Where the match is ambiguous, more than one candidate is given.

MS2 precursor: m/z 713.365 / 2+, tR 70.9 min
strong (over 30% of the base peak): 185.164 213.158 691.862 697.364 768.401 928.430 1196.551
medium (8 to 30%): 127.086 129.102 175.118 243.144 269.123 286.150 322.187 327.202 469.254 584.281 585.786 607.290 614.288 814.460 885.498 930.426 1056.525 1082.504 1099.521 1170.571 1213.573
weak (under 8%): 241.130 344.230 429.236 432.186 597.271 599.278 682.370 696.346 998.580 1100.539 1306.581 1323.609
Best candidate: LVNK[+43.0058]C[+57.0215]ALDFFR, probability 90%
Formula: C64H100N18O17S
Calculated monoisotopic mass: 1424.7235 Da
Share of listed intensity explained: 65%
Bond coverage: 9 of 10
Species: Homo sapiens
Neutral mass: 1424.715 Da
Stretches of unproven order: L1-V2
Explained peaks:
175.118  y1
185.164  a2
213.158  b2
286.150  int NK[+43.0058]
322.187  y2
327.202  b3
469.254  y3
584.281  y4
607.290  y9^2
697.364  y5
768.401  y6
928.430  y7
1082.504  y8-NH3
1099.521  y8
1196.551  y9-NH3
1213.573  y9

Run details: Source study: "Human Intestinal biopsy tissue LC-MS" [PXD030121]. Source species: Homo sapiens. Recorded for this sample: material: colon biopsy tissue; clinical group: severe ulcerative colitis; treatment: none (no infliximab history). The proteins were cleaved with trypsin. MS instrument: Orbitrap Exploris 480 | fragmentation: HCD.